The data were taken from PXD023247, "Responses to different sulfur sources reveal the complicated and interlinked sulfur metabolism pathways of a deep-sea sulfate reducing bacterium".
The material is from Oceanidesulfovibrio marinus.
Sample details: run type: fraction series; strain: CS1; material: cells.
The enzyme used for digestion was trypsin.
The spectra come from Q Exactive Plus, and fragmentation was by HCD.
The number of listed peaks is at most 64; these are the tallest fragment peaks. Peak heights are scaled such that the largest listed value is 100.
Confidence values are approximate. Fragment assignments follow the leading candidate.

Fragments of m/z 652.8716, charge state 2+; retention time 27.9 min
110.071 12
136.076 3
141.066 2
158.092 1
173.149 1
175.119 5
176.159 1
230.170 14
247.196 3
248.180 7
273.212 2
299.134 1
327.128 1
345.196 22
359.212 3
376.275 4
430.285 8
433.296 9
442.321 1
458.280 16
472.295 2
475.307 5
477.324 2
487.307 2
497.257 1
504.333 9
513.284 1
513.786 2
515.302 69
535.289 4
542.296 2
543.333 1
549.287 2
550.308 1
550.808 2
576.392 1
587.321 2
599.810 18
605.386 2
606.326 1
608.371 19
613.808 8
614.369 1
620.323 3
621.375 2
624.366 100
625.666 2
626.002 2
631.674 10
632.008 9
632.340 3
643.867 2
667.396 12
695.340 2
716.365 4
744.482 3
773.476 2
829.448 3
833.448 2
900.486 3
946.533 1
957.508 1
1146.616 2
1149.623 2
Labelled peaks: 175.119 y1; 833.448 y9; 946.533 y10; 359.212 b1; 472.295 b2; 543.333 b3; 614.369 b4; 158.092 y1-NH3; 643.867 p-H2O++; 230.170 whole tag
Candidate: [+229.1629]-ELAALSASTGR [good]
Precursor error: -0.9 ppm; Matched intensity: 8%; Backbone bonds with an ion: 5 of 10; Protein: GTPase HflX (hflX, A0ABX6NIN2); Location: 51-61; Observed mass: 1303.729 Da